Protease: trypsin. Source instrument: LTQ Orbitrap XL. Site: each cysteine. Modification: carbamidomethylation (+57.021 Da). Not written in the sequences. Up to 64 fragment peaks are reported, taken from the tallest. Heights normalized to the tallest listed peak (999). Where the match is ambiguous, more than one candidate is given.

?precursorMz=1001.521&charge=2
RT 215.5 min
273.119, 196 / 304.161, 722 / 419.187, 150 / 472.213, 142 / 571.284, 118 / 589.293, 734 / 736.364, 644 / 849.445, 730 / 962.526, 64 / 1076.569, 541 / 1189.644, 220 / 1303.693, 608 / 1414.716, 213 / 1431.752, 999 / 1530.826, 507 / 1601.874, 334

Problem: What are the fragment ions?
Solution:
304.16  y2
419.19  y3
589.29  y5
736.36  y6
849.45  y7
962.53  y8
1076.57  y9
1189.64  y10
1303.69  y11
1431.75  y12
1530.83  y13
1601.87  y14
273.12  b4
472.21  b6
571.28  b7
1414.72  y12-NH3

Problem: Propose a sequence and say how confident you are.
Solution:
1. GASGQAVQNLNILFGLDER (secure)

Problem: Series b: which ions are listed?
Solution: b4, b6 and b7.

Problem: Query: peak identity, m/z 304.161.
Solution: The annotation at m/z 304.161 is y2, which stands for the last 2 residues (ER), charge 1+.

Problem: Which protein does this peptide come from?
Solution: N-acetyl-gamma-glutamyl-phosphate reductase 1 (argC1, Q88QQ6), residues 316 to 334.